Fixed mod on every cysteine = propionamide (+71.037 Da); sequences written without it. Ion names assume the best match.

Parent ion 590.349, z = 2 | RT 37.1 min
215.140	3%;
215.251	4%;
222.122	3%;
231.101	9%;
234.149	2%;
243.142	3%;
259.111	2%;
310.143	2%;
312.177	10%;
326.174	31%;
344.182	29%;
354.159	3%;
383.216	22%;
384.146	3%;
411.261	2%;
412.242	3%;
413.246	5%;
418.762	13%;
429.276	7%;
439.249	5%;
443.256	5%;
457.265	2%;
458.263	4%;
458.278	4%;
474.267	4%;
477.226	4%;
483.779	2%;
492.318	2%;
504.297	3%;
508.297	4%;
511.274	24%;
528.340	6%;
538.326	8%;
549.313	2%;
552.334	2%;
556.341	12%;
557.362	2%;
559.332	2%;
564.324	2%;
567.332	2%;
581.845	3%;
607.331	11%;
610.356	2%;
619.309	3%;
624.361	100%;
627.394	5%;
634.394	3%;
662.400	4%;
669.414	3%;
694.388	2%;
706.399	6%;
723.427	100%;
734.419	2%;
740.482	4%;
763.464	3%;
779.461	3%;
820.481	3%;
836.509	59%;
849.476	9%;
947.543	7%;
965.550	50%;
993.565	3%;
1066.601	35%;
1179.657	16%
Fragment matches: y(5) at 624.36, y(6) at 723.43, y(7) at 836.51, y(8) at 965.55, y(9) at 1066.60, b(3)-H2O at 326.17, b(3) at 344.18, y(4) at 511.27, y(3) at 383.22, y(7) 2+ at 418.76, b(5) at 556.34, y(5)-NH3 at 607.33, y(2) at 312.18, b(5)-H2O at 538.33, y(8)-H2O at 947.54, a(5) at 528.34, y(6)-NH3 at 706.40, b(4)-H2O at 439.25, y(8)-H2O 2+ at 474.27, b(2) at 215.14, b(6) at 669.41, b(7)-H2O at 779.46, b(4) at 457.27
Best match: LTELVLQAHR
Posterior probability: 0.99
Chemical formula: C52H90N16O15 | Calculated mass: 1178.6772 Da | Share of listed intensity explained: 78% | Backbone bonds with an ion: 8 of 9 | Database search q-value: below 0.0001 | From protein: Ras-related protein Rab-15 (RAB15, P59190) | Residues: 165-174 | Precursor neutral mass: 1178.683 Da

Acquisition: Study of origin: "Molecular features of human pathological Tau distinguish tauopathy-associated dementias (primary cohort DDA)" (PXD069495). Sample organism: Homo sapiens. The sample: material: cerebral cortex; clinical group: chronic traumatic encephalopathy; extract: sarkosyl-insoluble fraction. The proteins underwent trypsin digestion. Which instrument? timsTOF Pro.